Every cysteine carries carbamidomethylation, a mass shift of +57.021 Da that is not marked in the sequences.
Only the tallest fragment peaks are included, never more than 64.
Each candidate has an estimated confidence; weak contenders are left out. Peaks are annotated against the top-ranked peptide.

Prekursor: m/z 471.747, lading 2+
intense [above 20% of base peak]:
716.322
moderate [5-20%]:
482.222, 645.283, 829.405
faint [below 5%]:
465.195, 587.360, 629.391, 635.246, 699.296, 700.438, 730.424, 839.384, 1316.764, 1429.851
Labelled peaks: {"y3 +FCR": 482.222, "y4 +Y": 645.283, "y5 +A": 716.322, "y6 +I": 829.405, "y3-NH3": 465.195, "y5-NH3": 699.296}
Candidates, best first:
1) LIAYFCR	confident
Modified residues: only the fixed ones | Backbone bonds with an ion: 4 of 6 | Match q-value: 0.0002 | Residues the ladder does not order: F5-R7

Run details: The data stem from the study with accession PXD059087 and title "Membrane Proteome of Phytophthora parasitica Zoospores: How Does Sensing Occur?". Derived from Phytophthora nicotianae. The sample: material: zoospore flagella membrane fraction; time: zoospore stage; medium: V8 liquid medium, then 2% water agar for 7 days, zoospores released in water; extract: membrane-enriched (Mem-PER), SDS-PAGE gel band in-gel tryptic digest. Protease for the digest: trypsin. The spectra were recorded on timsTOF Pro.